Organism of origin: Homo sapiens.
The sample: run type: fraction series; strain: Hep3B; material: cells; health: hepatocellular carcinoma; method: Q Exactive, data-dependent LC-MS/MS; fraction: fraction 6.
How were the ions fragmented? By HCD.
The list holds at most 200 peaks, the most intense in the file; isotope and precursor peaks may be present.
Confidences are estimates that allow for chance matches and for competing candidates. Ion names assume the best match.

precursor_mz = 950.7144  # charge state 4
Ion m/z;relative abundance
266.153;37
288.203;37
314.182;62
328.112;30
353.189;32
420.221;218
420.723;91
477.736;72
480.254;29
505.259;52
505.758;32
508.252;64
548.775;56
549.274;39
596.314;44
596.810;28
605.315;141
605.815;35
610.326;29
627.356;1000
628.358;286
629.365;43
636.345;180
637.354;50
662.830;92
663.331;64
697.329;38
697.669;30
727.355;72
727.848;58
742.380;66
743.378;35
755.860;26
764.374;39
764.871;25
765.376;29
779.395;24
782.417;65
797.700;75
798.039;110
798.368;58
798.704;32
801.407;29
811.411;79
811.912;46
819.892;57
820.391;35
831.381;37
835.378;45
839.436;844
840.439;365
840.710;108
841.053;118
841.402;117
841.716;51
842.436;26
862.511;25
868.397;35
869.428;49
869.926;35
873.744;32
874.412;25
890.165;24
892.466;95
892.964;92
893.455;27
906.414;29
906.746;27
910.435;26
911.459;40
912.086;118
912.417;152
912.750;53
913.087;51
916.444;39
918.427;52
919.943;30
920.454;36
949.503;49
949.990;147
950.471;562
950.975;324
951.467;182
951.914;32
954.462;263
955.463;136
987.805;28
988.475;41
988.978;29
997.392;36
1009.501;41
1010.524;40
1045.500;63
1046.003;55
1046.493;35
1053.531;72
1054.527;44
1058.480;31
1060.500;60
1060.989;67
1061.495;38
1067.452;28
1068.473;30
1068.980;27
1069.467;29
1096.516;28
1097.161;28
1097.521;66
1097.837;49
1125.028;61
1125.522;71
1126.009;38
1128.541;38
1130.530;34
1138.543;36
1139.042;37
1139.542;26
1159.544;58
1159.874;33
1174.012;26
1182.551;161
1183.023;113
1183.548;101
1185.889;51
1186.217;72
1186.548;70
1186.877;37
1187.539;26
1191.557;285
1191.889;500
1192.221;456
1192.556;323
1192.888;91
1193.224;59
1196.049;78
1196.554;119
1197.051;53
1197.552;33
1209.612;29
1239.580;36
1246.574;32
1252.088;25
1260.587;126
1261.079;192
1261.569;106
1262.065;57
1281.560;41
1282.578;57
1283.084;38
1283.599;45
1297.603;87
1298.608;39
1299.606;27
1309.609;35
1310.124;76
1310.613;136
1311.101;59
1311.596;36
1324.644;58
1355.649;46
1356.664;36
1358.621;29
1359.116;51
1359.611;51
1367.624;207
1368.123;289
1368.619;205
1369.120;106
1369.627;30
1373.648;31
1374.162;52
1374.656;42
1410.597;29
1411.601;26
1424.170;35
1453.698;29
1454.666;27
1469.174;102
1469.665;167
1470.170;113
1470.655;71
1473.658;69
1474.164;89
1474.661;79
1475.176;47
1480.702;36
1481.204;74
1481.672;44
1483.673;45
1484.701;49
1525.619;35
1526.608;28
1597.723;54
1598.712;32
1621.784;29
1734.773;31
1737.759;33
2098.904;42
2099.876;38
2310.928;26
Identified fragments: 288.203 (y(2)), 314.182 (y(5)^2+), 328.112 (internal DPD), 420.221 (y(7)^2+), 420.723 (y(7)^2+ M+1), 477.736 (y(8)^2+), 508.252 (internal PSVSH), 610.326 (y(5)-17), 627.356 (y(5)), 628.358 (y(5) M+1), 629.365 (y(5) M+2), 636.345 (internal PSVSHK), 637.354 (internal PSVSHK M+1), 742.380 (y(6)), 743.378 (y(6) M+1), 839.436 (y(7)), 840.439 (y(7) M+1), 862.511 (b(8)), 918.427 (y(15)^2+), 954.462 (y(8)), 955.463 (y(8) M+1), 1053.531 (y(9)), 1054.527 (y(9) M+1), 1060.500 (y(18)^2+), 1097.161 (y(28)^3+), 1125.028 (y(19)^2+), 1125.522 (y(19)^2+ M+1), 1128.541 (b(30)^3+), 1174.012 (y(20)-17^2+), 1182.551 (y(20)^2+), 1191.557 (y(31)^3+), 1191.889 (y(31)^3+ M+1), 1192.221 (y(31)^3+ M+2), 1192.556 (y(31)^3+ M+3), 1282.578 (y(22)^2+), 1283.084 (y(22)^2+ M+1), 1297.603 (y(11)), 1298.608 (y(11) M+1), 1299.606 (y(11) M+2), 1373.648 (b(24)^2+), 1469.174 (y(25)^2+), 1469.665 (y(25)^2+ M+1), 1470.170 (y(25)^2+ M+2), 1480.702 (b(26)^2+), 1481.204 (b(26)^2+ M+1), 1483.673 (y(12)), 1597.723 (y(13)), 1734.773 (y(14))
First choice: ILPSVSHKPFESIDEGQVTHNWDEVDPDPNQLR at M+1, 0.90
Modifications: none; Molecular formula: C167H252N46O56; Backbone bonds with an ion: 19 of 32; Protein's organism: Homo sapiens; Precursor neutral mass: 3798.828 Da (M+1 peak); Residues whose order the peaks leave open: P3-V5, S6-K8, P9-E11, S12-I13, G16-V18, D23-E24, P29-N30, L32-R33